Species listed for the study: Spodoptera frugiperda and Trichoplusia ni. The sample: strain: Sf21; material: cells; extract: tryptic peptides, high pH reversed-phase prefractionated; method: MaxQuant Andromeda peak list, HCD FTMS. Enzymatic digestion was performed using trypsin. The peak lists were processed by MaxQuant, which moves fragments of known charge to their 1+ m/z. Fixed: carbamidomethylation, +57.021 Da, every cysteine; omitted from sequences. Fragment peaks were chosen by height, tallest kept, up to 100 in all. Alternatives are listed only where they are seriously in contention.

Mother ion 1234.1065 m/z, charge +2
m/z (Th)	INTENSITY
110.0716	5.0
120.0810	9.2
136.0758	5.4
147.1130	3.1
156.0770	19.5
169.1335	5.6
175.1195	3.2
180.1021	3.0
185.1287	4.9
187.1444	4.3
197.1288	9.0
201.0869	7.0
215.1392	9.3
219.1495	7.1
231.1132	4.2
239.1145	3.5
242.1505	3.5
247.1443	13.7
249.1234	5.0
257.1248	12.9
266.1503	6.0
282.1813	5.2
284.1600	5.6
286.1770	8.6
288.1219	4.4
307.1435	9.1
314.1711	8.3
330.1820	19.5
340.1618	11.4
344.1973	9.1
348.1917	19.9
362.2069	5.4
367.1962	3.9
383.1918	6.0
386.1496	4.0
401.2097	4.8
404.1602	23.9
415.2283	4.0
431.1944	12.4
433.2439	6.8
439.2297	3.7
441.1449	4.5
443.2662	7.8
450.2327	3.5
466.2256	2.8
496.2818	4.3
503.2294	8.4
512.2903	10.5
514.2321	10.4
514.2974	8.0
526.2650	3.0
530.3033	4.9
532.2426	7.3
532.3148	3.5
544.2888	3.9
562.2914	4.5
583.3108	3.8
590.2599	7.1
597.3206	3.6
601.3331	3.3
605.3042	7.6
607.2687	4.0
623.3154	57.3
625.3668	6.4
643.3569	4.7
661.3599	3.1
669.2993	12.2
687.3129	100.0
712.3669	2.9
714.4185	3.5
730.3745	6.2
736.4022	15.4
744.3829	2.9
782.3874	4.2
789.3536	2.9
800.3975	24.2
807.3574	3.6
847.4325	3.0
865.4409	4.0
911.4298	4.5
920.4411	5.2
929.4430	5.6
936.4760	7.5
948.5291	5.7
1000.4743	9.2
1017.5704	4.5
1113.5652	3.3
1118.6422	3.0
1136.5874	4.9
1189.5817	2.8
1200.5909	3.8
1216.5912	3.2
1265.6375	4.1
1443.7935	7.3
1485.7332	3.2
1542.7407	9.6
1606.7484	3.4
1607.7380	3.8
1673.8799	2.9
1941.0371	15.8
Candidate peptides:
  VFTLAESLGGYESLAELPSVM(+15.99)TH (confidence 99%)
Modified residues: oxidation on M21; Formula: C110H171N25O37S; Precursor mass error: -0.2 ppm; Intensity explained: 74%; Bonds covered: 16 of 22; Protein match: cystathionine gamma-lyase (LOC118272150, A0A2H1VG61); Measured neutral mass: 2466.198 Da
Fragment assignments:
m/z 687.3129: y6
m/z 623.3154: y6-CH4SO
m/z 800.3975: y7
m/z 404.1602: y3
m/z 348.1917: b3
m/z 330.1820: b3-H2O
m/z 156.0770: y1
m/z 736.4022: y7-CH4SO
m/z 247.1443: b2
m/z 257.1248: y2
m/z 431.1944: internal PSVM(+15.99)
m/z 669.2993: y6-H2O
m/z 340.1618: y3-CH4SO
m/z 1542.7407: y15-CH4SO
m/z 215.1392: internal TL
m/z 120.0810: imm F
m/z 1000.4743: y9
m/z 344.1973: internal FTL-H2O
m/z 197.1288: internal TL-H2O
m/z 286.1770: internal TLA
m/z 503.2294: y4
m/z 314.1711: internal LAE
m/z 514.2974: b5-H2O
m/z 443.2662: b4-H2O
m/z 936.4760: y9-CH4SO
m/z 532.2426: internal PSVM(+15.99)T
m/z 219.1495: a2
m/z 590.2599: y5
m/z 201.0869: internal AE
m/z 433.2439: internal FTLA
m/z 730.3745: b7-H2O
m/z 266.1503: internal PSV-H2O
m/z 284.1600: internal PSV
m/z 929.4430: y8
m/z 136.0758: imm Y
m/z 362.2069: internal FTL
m/z 249.1234: internal FT
m/z 110.0716: imm H
m/z 185.1287: internal LA
m/z 911.4298: y8-H2O
m/z 288.1219: internal AES
m/z 187.1444: internal TL-CO
m/z 231.1132: internal FT-H2O
m/z 782.3874: y7-H2O
m/z 1265.6375: y12-CH4SO
m/z 865.4409: y8-CH4SO
m/z 386.1496: y3-H2O
m/z 1607.7380: y15 M+1
m/z 1200.5909: y11
m/z 439.2297: y4-CH4SO
m/z 239.1145: y2-H2O
m/z 532.3148: b5
m/z 1606.7484: y15
m/z 1113.5652: y10
m/z 1485.7332: y14-CH4SO
m/z 661.3599: b6
m/z 526.2650: y5-CH4SO